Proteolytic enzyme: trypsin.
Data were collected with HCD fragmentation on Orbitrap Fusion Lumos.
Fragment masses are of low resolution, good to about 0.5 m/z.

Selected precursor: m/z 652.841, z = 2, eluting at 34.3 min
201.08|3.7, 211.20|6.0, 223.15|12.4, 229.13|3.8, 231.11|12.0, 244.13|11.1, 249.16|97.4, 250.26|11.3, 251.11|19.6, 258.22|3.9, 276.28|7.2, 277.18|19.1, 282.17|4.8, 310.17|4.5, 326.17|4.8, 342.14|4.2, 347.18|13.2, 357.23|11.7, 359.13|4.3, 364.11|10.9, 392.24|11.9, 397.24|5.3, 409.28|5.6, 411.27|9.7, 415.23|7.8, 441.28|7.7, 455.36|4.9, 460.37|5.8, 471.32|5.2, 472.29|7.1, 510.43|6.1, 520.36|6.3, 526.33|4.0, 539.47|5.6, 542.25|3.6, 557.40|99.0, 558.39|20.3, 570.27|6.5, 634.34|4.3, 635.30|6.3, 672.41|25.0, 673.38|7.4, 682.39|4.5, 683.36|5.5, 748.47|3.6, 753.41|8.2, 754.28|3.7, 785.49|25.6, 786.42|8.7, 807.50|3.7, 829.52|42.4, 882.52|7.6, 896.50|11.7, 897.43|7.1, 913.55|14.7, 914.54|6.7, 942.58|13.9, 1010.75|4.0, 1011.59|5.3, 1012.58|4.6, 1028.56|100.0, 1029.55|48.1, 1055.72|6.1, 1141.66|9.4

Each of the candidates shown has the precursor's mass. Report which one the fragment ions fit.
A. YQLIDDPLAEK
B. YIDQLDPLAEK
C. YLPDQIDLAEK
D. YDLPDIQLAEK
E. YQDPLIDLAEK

B

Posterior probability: 0.99
Annotation:
249.16: a2
258.22: y2-H2O
276.28: y2
277.18: b2
347.18: y3
364.11: a3
392.24: b3
460.37: y4
520.36: b4
557.40: y5
558.39: y5 13C
672.41: y6
673.38: y6 13C
748.47: b6
785.49: y7
786.42: y7 13C
896.50: y8-NH3
897.43: y8-NH3 13C
913.55: y8
914.54: y8 13C
1028.56: y9
1141.66: y10